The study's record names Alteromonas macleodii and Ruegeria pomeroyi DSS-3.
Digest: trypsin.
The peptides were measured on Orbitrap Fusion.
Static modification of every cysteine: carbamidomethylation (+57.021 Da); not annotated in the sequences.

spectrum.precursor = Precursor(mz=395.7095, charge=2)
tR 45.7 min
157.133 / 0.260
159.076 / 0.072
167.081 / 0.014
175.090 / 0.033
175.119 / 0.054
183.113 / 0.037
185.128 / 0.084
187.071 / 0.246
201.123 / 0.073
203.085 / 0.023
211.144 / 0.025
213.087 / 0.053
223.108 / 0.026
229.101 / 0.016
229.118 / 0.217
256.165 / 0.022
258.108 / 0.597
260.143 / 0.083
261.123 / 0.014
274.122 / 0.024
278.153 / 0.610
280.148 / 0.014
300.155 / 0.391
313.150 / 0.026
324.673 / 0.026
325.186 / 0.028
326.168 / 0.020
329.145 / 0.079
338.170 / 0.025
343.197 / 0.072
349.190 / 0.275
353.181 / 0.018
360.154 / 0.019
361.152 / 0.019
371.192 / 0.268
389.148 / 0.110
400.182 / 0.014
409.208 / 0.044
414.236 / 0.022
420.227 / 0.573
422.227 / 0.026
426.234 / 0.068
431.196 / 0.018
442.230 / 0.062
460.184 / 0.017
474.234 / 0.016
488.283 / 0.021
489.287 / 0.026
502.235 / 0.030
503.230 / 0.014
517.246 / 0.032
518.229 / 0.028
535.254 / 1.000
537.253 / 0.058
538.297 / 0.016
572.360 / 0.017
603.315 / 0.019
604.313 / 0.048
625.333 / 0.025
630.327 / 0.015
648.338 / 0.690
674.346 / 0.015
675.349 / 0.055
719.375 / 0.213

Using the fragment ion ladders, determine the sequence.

With m/z 395.7095 and charge 2+, the precursor has a neutral mass of 789.404 Da.

From a start of water plus a proton (19.018), the y ions read from the C-terminal end:
y2 278.153: +259.135 = a gap that fits K + M (order open)
y3 349.190: +71.037 = A
y4 420.227: +71.037 = A
y5 535.254: +115.027 = D
y6 648.338: +113.084 = L/I
y7 719.375: +71.037 = A
From the last y ion to the whole peptide (MH+): 71.04 = A

In the b series, reading runs from the N-terminus and begins at a proton (1.007):
b 256.165: +255.158 = a gap that fits R + V (order open)
b 371.192: +115.027 = D
b 442.230: +71.038 = A
Spacing between the final b ion and MH+ minus water: 330.17 = unidentified residues

These singly charged ions give only part of the sequence: AALDAA<gap 259.135>. Each L may be isoleucine.

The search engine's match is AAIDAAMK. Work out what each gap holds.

MK accounts for the 259.135 gap (calc. 259.135).
Whole peptide: calculated 789.405 Da, measured 789.404.

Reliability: 0.99
Fragment assignments: 278.153 (y2), 349.190 (y3), 420.227 (y4), 535.254 (y5), 648.338 (y6), 324.673 (y6++), 719.375 (y7), 256.165 (b3), 371.192 (b4), 442.230 (b5), 260.143 (y2-H2O), 517.246 (y5-H2O), 518.229 (y5-NH3), 630.327 (y6-H2O), 353.181 (b4-H2O), 343.197 (a4), 414.236 (a5), 157.133 (AI-CO internal), 159.076 (DA-CO internal), 175.090 (AM-CO internal), 185.128 (AI internal), 187.071 (DA internal), 201.123 (ID-CO internal), 203.085 (AM internal), 229.118 (ID internal), 258.108 (DAA internal), 274.122 (AAM internal), 300.155 (AID internal), 389.148 (DAAM internal)